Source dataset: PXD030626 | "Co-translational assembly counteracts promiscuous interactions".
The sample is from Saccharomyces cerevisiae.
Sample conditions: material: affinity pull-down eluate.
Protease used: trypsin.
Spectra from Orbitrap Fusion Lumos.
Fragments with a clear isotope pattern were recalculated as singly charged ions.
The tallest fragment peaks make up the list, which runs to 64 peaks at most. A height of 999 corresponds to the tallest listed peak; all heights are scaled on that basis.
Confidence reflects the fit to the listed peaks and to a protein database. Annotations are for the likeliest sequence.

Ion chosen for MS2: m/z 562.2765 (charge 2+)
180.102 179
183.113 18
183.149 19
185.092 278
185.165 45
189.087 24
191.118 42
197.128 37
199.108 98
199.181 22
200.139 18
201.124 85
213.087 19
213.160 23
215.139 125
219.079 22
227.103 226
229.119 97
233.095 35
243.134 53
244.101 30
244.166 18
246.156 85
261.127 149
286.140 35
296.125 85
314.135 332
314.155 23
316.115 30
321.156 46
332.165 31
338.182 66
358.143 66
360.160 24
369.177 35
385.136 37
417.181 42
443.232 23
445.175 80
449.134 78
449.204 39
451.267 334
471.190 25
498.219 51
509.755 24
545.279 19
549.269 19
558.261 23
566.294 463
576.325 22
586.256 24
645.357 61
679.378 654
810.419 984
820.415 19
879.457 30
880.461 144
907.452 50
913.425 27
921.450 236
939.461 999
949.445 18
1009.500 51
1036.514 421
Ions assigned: y(7) at 939.461; y(6) at 810.419; y(5) at 679.378; y(4) at 566.294; y(8) at 1036.514; y(3) at 451.267; b(3) at 314.135; b(2) at 185.092; y(7)-H2O at 921.450; internal-PE at 227.103; internal-PE-CO at 199.108; internal-ID at 229.119; b(3)-H2O at 296.125; internal-ID-CO at 201.124; b(4) at 445.175; internal-PEM at 358.143; y(2) at 338.182; y(2)-NH3 at 321.156; a(4) at 417.181; a(3) at 286.140; internal-MID at 360.160; y(8)-H2O 2+ at 509.755; internal-PEMID at 586.256; b(5) at 558.261; y(4)-NH3 at 549.269
Suggested sequence: SPEMIDLYR
Estimated confidence: very high, 99%
Next best: none
Error: +0.4 ppm; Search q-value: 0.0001; Stretches of unproven order: Y8-R9